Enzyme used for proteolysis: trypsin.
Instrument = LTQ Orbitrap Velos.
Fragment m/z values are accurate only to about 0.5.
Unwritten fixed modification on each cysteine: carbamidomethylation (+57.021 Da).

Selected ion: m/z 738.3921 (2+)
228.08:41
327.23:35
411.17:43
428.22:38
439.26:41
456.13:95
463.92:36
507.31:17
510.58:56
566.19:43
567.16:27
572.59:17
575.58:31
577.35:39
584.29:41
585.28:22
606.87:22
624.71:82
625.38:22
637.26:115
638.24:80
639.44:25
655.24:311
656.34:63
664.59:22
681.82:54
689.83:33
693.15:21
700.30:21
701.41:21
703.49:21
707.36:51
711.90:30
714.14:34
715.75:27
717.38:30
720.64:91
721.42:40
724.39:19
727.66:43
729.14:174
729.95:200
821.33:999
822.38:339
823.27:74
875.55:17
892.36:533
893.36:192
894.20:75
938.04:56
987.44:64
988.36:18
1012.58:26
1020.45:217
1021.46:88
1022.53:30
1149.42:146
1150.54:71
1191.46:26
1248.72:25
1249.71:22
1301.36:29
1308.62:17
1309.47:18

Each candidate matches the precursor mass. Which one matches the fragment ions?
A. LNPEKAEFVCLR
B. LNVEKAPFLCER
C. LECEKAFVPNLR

(B)
For the b and y ions, the match counts are 9 for A, 20 for B and 3 for C.

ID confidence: 0.99
Peak annotations: y6 821.33, y6²⁺ 411.17, y7 +A 892.36, y8 +K 1020.45, y9 +E 1149.42, y10²⁺ +V 624.71, y11²⁺ +N 681.82, b2 +LN 228.08, b3 +V 327.23, b4 +E 456.13, b5 +K 584.29, b6 +A 655.24, b9 +PFL 1012.58, b4-NH3 439.26, b6-H2O 637.26, a4 428.22, precursor-H2O²⁺ 729.14, b6 isotope 656.34, y6 isotope 822.38, y7 isotope 893.36, y8 isotope 1021.46, y9 isotope 1150.54